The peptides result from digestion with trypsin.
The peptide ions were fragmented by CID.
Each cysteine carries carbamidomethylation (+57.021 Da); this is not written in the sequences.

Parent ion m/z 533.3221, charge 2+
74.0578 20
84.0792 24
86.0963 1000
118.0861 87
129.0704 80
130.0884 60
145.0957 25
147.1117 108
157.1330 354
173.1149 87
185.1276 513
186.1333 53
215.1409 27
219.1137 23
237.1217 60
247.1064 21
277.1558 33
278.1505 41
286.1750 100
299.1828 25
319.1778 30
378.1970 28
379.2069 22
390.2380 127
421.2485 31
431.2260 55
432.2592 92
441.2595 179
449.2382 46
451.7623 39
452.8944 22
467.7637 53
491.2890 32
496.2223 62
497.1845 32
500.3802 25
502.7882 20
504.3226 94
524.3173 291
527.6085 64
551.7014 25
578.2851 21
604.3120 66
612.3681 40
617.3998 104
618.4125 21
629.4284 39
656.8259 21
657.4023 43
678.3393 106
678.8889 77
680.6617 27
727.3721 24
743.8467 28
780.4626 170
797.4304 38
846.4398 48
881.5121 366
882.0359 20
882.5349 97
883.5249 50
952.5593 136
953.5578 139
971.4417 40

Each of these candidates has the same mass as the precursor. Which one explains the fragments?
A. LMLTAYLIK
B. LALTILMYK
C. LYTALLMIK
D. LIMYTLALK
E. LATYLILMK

Answer: E
Matched b and y ions by option: 2 for A, 5 for B, 7 for C, 2 for D and 11 for E.

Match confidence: 99%
Explained peaks: 84.0792 [K-NH3 immonium] | 86.0963 [L/I immonium] | 130.0884 [y1-NH3] | 147.1117 [y1] | 157.1330 [a2] | 185.1276 [b2] | 186.1333 [b2 M+1] | 277.1558 [internal-YL] | 278.1505 [y2] | 286.1750 [b3] | 390.2380 [internal-YLI] | 431.2260 [b4-H2O] | 432.2592 [y7-H2O++] | 441.2595 [y7++] | 449.2382 [b4] | 504.3226 [y4] | 524.3173 [p-H2O++] | 617.3998 [y5] | 657.4023 [b6-H2O] | 780.4626 [y6] | 881.5121 [y7] | 952.5593 [y8] | 953.5578 [y8 M+1]